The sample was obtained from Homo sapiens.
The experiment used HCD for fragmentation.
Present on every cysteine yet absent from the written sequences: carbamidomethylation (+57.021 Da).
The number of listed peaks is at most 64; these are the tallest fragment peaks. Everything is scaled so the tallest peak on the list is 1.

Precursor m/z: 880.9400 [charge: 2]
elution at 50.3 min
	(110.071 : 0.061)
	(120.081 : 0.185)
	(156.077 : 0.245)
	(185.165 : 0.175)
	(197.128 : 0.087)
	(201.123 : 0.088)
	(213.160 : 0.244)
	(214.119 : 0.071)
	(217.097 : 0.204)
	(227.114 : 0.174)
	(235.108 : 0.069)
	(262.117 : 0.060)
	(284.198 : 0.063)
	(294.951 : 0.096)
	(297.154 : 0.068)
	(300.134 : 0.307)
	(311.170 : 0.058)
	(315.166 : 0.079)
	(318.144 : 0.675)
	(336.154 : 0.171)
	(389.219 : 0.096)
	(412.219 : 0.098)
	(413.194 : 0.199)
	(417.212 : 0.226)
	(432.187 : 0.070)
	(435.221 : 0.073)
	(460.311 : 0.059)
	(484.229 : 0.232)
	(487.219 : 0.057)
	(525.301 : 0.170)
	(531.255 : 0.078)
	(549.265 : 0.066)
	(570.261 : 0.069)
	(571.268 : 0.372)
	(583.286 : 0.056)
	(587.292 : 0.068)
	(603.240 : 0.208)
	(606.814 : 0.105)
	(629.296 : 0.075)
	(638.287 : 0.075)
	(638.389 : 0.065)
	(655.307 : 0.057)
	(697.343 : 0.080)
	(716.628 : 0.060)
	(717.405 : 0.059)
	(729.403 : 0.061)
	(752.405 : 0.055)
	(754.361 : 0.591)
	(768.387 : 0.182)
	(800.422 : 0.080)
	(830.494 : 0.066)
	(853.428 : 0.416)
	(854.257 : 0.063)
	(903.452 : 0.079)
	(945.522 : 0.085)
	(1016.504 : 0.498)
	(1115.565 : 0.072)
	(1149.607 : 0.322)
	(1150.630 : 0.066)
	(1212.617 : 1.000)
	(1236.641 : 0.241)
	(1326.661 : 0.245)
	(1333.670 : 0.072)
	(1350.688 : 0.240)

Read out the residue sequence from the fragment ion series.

The precursor has m/z 880.9400 and charge 2+, which gives a neutral mass of 1759.865 Da.

y series from the C-terminal end, starting value H2O + H+ (19.018):
y1 156.077: +137.059 = H
y2 227.114: +71.037 = A
y3 413.194: +186.080 = W
y4 484.229: +71.035 = A
y6 697.343: +213.114 = possibly G + R, or N + V
y7 754.361: +57.018 = G
y8 853.428: +99.067 = V
y9 1016.504: +163.076 = Y
y10 1115.565: +99.061 = V
y11 1212.617: +97.052 = P
y12 1326.661: +114.044 = N
Delta mass, final y ion to intact peptide (MH+): 434.21 = residues left unassigned

b ions in order from the N-terminus, measured from a proton (1.007):
b2 235.108: +234.101 = possibly A + Y, or F + S, or H + P
b3 336.154: +101.046 = T
b4 435.221: +99.067 = V
b5 549.265: +114.044 = N

Partial sequence: <gap 234.101>TVNPVYVG<gap 213.114>AWAH.

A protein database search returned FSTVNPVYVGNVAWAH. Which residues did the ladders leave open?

Gap 234.101 -> FS (234.100)
Gap 213.114 -> NV (213.111)
Peptide mass: 1759.868 Da (calculated).

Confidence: confident
Marked peaks: 110.071 imm H, 120.081 imm F, 156.077 y1, 197.128 internal PV, 201.123 internal TV, 214.119 internal VN, 217.097 b2-H2O, 227.114 y2, 235.108 b2, 297.154 internal TVN-H2O, 311.170 internal VNP, 315.166 internal TVN, 318.144 b3-H2O, 336.154 b3, 412.219 internal TVNP, 413.194 y3, 417.212 b4-H2O, 435.221 b4, 484.229 y4, 531.255 b5-H2O, 549.265 b5, 606.814 y11^2, 629.296 b6-NH3, 697.343 y6, 754.361 y7, 853.428 y8, 1016.504 y9, 1115.565 y10, 1212.617 y11, 1326.661 y12